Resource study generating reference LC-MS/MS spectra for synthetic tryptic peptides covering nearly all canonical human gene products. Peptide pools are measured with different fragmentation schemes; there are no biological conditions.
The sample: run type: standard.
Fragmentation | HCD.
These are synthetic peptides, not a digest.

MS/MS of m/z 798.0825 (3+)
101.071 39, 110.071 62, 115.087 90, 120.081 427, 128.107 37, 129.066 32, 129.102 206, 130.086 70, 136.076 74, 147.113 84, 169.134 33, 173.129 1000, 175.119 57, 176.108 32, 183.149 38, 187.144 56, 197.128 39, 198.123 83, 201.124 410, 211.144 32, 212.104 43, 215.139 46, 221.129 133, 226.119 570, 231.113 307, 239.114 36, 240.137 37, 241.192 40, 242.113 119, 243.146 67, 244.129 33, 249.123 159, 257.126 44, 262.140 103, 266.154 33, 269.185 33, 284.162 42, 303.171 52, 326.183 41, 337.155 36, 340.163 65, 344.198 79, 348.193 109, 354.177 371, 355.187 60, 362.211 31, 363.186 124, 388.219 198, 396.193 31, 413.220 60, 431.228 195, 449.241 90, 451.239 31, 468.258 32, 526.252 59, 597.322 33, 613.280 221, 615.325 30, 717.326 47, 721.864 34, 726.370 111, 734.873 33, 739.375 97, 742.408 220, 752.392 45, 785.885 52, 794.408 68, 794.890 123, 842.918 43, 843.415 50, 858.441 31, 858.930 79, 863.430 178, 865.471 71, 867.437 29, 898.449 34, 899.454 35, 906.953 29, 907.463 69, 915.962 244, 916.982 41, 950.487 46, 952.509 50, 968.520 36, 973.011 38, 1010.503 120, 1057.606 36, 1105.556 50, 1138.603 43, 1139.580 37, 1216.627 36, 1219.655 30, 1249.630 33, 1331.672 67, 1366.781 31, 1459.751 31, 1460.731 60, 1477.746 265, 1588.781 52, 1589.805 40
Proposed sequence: SIFTLPQQPNQKFHLSYTDK
Probability: 99%
Other contenders: n/a
Elemental formula: C110H166N28O32
Precursor error: +1.4 ppm
Cleavages seen: 15 of 19
Observed mass: 2391.226 Da
Labelled peaks: 173.129 a2 | 226.119 int PQ | 120.081 imm F | 201.124 b2 | 354.177 int PQQ | 231.113 int FT-H2O | 1477.746 y12 | 915.962 y15^2 | 613.280 y5 | 129.102 y1-H2O | 431.228 b4-H2O | 863.430 y7 | 249.123 int FT | 221.129 int FT-CO | 363.186 y3 | 794.890 y13-NH3^2 | 1010.503 y8 | 726.370 y6 | 348.193 b3 | 262.140 y2 | 739.375 y12^2 | 449.241 b4 | 147.113 y1 | 198.123 int PQ-CO | 344.198 int IFT-H2O | 858.930 y14-NH3^2 | 136.076 imm Y | 130.086 y1-NH3 | 794.408 y13-H2O^2 | 340.163 int QPN | 110.071 imm H | 1460.731 y12-NH3 | 526.252 y4 | 187.144 int TL-CO | 1588.781 y13-NH3 | 215.139 int TL | 257.126 int QQ | 1138.603 y9 | 212.104 int PN | 101.071 imm Q | 197.128 int TL-H2O | 183.149 int LP-CO | 244.129 y2-H2O | 1249.630 y10-NH3 | 211.144 int LP | 468.258 int PNQK | 858.441 y14-H2O^2 | 1459.751 y12-H2O | 362.211 int IFT | 615.325 int PNQKF | 867.437 y14^2 | 906.953 y15-H2O^2